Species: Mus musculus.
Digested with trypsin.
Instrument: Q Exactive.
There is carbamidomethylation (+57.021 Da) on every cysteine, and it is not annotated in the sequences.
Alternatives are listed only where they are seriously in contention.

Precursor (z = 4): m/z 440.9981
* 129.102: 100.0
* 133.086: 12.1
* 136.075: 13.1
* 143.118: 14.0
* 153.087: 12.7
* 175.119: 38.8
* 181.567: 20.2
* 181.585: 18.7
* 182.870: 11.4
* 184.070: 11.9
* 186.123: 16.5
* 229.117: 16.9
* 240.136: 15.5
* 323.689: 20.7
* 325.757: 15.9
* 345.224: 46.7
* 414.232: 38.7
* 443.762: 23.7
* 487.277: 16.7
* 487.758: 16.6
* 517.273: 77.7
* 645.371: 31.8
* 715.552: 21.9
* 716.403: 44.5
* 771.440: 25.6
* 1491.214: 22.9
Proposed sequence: GKLDVQFSGLAKGDAVR
Match confidence: very high
Formula: C77H129N23O24; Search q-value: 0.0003; From protein: Filamin-A (Flna, Q8BTM8); Position in protein: 905-921; Measured neutral mass: 1759.963 Da
Annotated peaks:
* 129.102: 100.0 "n/a"
* 133.086: 12.1 "n/a"
* 136.075: 13.1 "n/a"
* 143.118: 14.0 "n/a"
* 153.087: 12.7 "n/a"
* 175.119: 38.8 "y1"
* 181.567: 20.2 "n/a"
* 181.585: 18.7 "n/a"
* 182.870: 11.4 "n/a"
* 184.070: 11.9 "n/a"
* 186.123: 16.5 "b2"
* 229.117: 16.9 "int. LD"
* 240.136: 15.5 "n/a"
* 323.689: 20.7 "n/a"
* 325.757: 15.9 "n/a"
* 345.224: 46.7 "y3"
* 414.232: 38.7 "b4"
* 443.762: 23.7 "y9²⁺"
* 487.277: 16.7 "y10²⁺"
* 487.758: 16.6 "n/a"
* 517.273: 77.7 "y5"
* 645.371: 31.8 "y6"
* 715.552: 21.9 "n/a"
* 716.403: 44.5 "y7"
* 771.440: 25.6 "n/a"
* 1491.214: 22.9 "n/a"